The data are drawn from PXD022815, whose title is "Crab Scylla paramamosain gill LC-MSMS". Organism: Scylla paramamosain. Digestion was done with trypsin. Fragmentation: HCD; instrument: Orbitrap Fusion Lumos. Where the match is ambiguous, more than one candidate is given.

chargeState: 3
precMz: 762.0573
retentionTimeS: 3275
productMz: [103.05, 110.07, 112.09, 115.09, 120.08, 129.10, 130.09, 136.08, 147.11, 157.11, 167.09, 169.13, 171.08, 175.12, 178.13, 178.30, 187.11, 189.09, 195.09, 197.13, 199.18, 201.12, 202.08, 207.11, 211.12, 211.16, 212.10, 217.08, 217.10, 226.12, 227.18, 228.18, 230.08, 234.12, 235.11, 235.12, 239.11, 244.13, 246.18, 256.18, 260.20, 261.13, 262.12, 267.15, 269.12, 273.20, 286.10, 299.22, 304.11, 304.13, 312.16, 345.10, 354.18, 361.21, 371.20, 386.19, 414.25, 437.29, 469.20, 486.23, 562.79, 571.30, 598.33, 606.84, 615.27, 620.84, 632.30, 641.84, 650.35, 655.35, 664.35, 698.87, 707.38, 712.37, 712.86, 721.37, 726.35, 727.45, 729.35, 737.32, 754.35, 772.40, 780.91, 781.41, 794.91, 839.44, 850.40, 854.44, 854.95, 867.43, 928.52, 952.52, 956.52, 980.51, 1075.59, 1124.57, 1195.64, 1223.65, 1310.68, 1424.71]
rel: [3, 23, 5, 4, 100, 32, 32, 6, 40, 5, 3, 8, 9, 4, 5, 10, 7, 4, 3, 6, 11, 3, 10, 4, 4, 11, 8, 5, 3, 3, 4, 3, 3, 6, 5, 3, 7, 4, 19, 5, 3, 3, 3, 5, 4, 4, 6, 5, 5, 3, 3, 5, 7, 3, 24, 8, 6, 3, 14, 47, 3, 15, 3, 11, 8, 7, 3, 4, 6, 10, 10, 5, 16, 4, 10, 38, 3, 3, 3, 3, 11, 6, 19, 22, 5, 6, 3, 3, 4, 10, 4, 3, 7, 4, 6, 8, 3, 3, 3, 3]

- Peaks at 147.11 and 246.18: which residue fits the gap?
  The gap is 99.07, which matches valine (V), residue mass 99.07.

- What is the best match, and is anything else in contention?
  RVDDERIISGVSNFFSTDVK (99%)

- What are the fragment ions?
  120.08 -> b2-NH3++, 486.23 -> b4, 147.11 -> y1, 721.37 -> b13++, 130.09 -> y1-NH3, 129.10 -> y1-H2O, 371.20 -> b3, 246.18 -> y2, 571.30 -> b10++, 469.20 -> b4-NH3, 754.35 -> b6-NH3, 199.18 -> internal II-CO, 712.86 -> b13-NH3++, 867.43 -> b7-NH3, 202.08 -> internal SN, 655.35 -> b12-H2O++, 664.35 -> b12++, 171.08 -> internal ST-H2O, 1124.57 -> b10-NH3, 615.27 -> b5, 386.19 -> b6++, 354.18 -> b3-NH3, 187.11 -> internal VS, 620.84 -> b11++, 286.10 -> internal STD-H2O, 234.12 -> internal NF-CO, 112.09 -> Imm-R-NH3, 304.11 -> internal STD, 794.91 -> b14++, 256.18 -> b2, 217.08 -> internal TD, 235.11 -> b4-NH3++, 244.13 -> internal SGV, 227.18 -> internal II, 980.51 -> b8-NH3, 712.37 -> b13-H2O++, 189.09 -> internal ST, 1424.71 -> b13-NH3, 562.79 -> b10-NH3++, 1223.65 -> b11-NH3, 228.18 -> a2, 226.12 -> internal SGV-H2O, 262.12 -> internal NF, 201.12 -> internal IS, 361.21 -> y3, 1310.68 -> b12-NH3

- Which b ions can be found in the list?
  b2, b3, b4, b5, b6, b10, b11, b12, b13 and b14.

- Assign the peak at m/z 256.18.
  m/z 256.18 is assigned as b2, that is, the first 2 residues (RV), charge 1+.

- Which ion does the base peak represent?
  Identity of m/z 120.08: b2-NH3++ - the first 2 residues (RV), charge 2+ after loss of ammonia.

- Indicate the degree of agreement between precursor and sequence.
  The calculated m/z is 762.0571, so the error is +0.2 ppm.